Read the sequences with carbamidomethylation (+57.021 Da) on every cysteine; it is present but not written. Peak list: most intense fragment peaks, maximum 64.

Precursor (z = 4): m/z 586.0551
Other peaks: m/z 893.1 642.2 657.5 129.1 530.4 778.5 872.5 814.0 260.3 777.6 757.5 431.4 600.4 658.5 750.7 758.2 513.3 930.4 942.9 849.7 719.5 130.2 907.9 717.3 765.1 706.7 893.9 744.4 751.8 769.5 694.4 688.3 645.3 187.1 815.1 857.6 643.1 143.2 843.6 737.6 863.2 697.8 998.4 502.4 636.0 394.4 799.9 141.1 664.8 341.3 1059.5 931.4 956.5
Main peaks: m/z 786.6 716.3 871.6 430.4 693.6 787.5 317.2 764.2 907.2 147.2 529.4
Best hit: ADDREEVDELRAGDLGAVLGLK
How sure: 99%
PTMs: none
Precursor mass error: -0.4 ppm
Matched intensity: 57%
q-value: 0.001
Marked peaks: 129.1 y_1-H2O, 147.2 y_1, 187.1 b_2, 260.3 y_2, 317.2 y_3, 430.4 y_4, 431.4 y_4 isotope, 529.4 y_5, 600.4 y_6, 642.2 y_13^2+, 657.5 y_7, 664.8 b_11^2+, 706.7 y_14^2+, 716.3 b_6, 717.3 b_6 isotope, 757.5 y_21^3+, 764.2 y_15^2+, 777.6 b_14-H2O^2+, 786.6 b_14^2+, 871.6 b_16^2+, 907.2 b_17^2+, 930.4 b_8, 931.4 b_8 isotope, 942.9 y_18^2+, 956.5 b_18^2+, 1059.5 b_9

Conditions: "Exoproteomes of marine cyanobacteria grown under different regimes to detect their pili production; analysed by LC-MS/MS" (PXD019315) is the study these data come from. Origin (species): Synechococcus sp. Sample conditions: strain: WH7803; genotype: wild type; medium: ASW medium. The digestion used trypsin. Peptides were fragmented with HCD and the spectra were recorded on Orbitrap Fusion. MS2 resolution: low (0.5 m/z tolerance).